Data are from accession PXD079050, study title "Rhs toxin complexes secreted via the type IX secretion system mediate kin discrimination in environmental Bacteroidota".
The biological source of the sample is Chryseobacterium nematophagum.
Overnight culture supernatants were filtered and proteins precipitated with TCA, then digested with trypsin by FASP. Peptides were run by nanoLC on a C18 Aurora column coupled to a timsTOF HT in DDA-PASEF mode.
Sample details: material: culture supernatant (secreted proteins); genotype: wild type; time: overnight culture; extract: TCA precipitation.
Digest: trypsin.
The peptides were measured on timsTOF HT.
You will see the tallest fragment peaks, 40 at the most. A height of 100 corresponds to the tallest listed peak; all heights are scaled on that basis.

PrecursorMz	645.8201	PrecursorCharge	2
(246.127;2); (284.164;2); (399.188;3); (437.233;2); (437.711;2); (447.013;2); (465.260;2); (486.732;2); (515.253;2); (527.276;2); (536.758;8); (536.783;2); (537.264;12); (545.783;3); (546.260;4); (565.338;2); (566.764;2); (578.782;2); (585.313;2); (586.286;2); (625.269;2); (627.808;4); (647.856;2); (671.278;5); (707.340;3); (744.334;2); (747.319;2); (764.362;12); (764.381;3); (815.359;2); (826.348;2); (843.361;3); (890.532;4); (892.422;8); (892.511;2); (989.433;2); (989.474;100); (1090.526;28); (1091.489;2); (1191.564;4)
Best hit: VTTPQGC(+57.02)IDTAK, very high, 99%
Calculated mass: 1289.6286 Da
Bonds covered: 7 of 11
Measured neutral mass: 1289.626 Da
Order not shown by the fragments: I8-K12
Peak assignments: 284.164 [b3-18], 437.711 [y8-18^2+], 486.732 [y9-17^2+], 527.276 [b5], 536.758 [y10-18^2+], 671.278 [PQGC(+57.02)ID internal], 707.340 [y6], 744.334 [b7], 764.362 [y7], 892.422 [y8], 989.474 [y9], 1090.526 [y10], 1191.564 [y11]